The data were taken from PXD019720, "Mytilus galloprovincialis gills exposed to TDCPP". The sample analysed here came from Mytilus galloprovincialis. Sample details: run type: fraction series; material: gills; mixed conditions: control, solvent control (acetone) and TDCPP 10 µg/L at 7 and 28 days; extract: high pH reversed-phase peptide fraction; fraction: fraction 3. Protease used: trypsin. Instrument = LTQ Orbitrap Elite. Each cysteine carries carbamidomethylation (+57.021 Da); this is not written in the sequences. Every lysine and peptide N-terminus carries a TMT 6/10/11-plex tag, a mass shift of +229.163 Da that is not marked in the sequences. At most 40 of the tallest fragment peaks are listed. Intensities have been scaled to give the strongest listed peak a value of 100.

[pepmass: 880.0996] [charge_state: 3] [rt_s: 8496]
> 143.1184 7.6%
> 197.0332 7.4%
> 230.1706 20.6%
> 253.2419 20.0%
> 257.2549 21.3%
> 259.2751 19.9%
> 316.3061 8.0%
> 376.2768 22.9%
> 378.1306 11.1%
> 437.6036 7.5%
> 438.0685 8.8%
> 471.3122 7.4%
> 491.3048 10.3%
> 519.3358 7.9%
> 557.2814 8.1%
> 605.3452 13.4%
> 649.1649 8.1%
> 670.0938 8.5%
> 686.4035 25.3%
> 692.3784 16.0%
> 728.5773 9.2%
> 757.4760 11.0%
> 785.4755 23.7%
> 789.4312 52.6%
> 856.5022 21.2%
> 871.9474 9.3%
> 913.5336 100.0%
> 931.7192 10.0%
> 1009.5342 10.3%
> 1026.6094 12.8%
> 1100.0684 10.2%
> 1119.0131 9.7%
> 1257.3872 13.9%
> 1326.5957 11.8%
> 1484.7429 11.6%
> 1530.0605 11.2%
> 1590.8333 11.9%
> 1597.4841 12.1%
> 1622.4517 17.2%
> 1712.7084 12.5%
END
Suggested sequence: IQAGSVAGICGDFDDNPSNDK
ID confidence: secure
Modified residues: only the fixed ones | Chemical formula: C105[13C]8H178N28[15N]2O40S | Matched intensity: 54% | Bonds covered: 11 of 20 | Protein match: SCO-spondin (MGAL_10B040589, A0A8B6DPQ0) | Protein's organism: Mytilus galloprovincialis | Stretches of unproven order: I1-Q2, A3-S5, C10-N16
Peaks accounted for:
m/z 376.2768: y1
m/z 491.3048: y2
m/z 605.3452: y3
m/z 692.3784: y4
m/z 789.4312: y5
m/z 471.3122: b2
m/z 686.4035: b5
m/z 785.4755: b6
m/z 856.5022: b7
m/z 913.5336: b8
m/z 1026.6094: b9
m/z 757.4760: a6
m/z 378.1306: internal DFD
m/z 230.1706: whole tag